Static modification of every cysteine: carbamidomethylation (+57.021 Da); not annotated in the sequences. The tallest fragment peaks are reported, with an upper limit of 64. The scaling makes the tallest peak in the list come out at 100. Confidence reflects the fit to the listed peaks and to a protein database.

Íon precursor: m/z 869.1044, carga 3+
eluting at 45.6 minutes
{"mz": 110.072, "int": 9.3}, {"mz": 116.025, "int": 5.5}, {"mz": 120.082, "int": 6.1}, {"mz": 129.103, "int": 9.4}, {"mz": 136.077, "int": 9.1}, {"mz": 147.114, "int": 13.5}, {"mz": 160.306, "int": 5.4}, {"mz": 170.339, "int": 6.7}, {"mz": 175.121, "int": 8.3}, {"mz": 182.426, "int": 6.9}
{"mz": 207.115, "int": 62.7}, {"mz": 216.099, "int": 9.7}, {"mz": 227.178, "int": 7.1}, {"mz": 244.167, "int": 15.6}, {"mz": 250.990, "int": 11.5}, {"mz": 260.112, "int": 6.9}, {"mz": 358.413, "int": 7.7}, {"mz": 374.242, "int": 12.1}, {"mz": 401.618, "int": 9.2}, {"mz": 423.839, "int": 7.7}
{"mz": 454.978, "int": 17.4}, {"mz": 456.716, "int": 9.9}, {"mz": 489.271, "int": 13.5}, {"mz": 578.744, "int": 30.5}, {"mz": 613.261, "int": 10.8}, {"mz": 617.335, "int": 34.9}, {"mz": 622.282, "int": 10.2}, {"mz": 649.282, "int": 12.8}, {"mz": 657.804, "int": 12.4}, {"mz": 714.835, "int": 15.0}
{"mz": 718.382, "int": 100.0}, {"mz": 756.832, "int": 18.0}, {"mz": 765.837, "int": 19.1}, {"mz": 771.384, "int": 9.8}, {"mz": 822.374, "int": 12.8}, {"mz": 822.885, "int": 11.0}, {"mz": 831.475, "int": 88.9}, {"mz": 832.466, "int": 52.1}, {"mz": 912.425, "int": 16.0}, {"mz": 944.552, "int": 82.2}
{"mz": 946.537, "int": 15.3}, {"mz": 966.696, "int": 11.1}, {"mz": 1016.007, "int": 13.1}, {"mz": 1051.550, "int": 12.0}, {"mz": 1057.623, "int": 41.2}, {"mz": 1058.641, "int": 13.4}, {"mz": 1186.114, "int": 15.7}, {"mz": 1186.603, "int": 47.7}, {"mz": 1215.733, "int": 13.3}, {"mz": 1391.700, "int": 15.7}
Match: SFPSRSPSQGDEDSALILTQDNLK
Probability correct: 90%
Calculated mass: 2604.2667 Da | Precursor error: +9.4 ppm | Matched intensity: 54% | Backbone bonds with an ion: 10 of 23 | Protein: Phosphatidylinositol-3-phosphate phosphatase MTMR7 (MTMR7, Q9Y216) | Species: Homo sapiens | Order not shown by the fragments: S1-F2, P3-R5, S6-A15, N22-L23
Matched peaks: y1 = 147.114, y3 = 374.242, y4 = 489.271, y5 = 617.335, y6 = 718.382, y7 = 831.475, y8 = 944.552, y9 = 1057.623, y19²⁺ = 1016.007, y22²⁺ = 1186.114, y1-H2O = 129.103, b15-H2O²⁺ = 765.837, b16-H2O²⁺ = 822.374, a2 = 207.115, internal SQ = 216.099, internal LI = 227.178, immonium F = 120.082

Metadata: This sample is of Homo sapiens origin. The digesting enzyme was trypsin. Fragmentation method: HCD.